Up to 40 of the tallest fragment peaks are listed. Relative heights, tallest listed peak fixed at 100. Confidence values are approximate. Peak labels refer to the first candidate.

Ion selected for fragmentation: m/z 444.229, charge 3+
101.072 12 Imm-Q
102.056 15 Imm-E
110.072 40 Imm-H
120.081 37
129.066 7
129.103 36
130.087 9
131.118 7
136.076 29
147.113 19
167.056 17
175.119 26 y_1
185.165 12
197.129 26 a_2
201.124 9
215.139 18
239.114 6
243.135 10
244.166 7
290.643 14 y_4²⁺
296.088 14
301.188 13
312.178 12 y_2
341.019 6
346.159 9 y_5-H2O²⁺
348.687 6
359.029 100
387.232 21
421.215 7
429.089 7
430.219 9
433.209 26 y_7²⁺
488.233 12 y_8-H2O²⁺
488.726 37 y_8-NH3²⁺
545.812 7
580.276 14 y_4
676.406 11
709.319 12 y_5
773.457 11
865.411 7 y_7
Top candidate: (-17.03)-QILQGVEHMHR 99%
Theoretical neutral mass: 1329.6612 Da | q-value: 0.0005 | Protein match: Titin-like isoform X3 (LOC116288075, A0A6P8HDK5) | Protein positions: 13987-13997 | Order taken from the database: Q1-Q4, G5-V6, H8-M9

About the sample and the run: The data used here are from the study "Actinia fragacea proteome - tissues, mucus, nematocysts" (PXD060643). The sample derives from Actinia fragacea. Recorded for this sample: extract: SDT buffer protein extract, trypsin digest. Protease: trypsin. Mass spectrometer: Q Exactive HF. Fragmentation method: HCD.